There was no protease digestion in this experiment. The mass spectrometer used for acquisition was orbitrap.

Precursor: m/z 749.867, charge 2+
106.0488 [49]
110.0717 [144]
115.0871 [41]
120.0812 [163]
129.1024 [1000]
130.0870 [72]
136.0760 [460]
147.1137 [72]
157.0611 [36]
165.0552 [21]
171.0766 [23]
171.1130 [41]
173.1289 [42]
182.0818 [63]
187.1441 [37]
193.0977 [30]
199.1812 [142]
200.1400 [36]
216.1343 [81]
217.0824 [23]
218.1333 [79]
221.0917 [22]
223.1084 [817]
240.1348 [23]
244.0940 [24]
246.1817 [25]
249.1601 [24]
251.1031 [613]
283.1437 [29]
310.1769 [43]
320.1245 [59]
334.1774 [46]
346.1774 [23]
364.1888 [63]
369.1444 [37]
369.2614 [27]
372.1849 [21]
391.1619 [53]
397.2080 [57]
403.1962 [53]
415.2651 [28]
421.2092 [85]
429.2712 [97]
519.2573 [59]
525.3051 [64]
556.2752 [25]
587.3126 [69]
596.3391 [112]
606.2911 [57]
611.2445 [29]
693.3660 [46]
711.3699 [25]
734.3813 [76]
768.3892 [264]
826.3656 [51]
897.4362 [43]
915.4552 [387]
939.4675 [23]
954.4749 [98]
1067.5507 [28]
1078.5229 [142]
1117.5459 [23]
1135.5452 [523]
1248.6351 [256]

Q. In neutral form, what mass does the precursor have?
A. M = (m/z − 1.00728) × 2 = 1497.719 Da.

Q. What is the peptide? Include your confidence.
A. SYLGYFGDAKSKY
Posterior probability: 99%

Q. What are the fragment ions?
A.
120.0812 immonium F
136.0760 immonium Y
171.1130 LG internal
182.0818 y1
193.0977 GY-28 internal
200.1400 AK internal
216.1343 KS internal
221.0917 GY internal
223.1084 a2
244.0940 GDA internal
251.1031 b2
310.1769 y2
320.1245 FGD internal
334.1774 YLG internal
346.1774 b3-18
364.1888 b3
391.1619 FGDA internal
397.2080 y3
403.1962 b4-18
415.2651 AKSK internal
421.2092 b4
525.3051 y4
596.3391 y5
711.3699 y6
768.3892 y7
915.4552 y8
1078.5229 y9
1135.5452 y10
1248.6351 y11

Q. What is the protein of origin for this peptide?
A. Glutamine and serine-rich protein 1 (QSER1, Q2KHR3), residues 1410 to 1422.

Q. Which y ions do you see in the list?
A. y1, y2, y3, y4, y5, y6, y7, y8, y9, y10 and y11.

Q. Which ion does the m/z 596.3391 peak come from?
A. m/z 596.3391 corresponds to y5, i.e. the last 5 residues (AKSKY), charge 1+.

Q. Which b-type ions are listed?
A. b2, b3 and b4.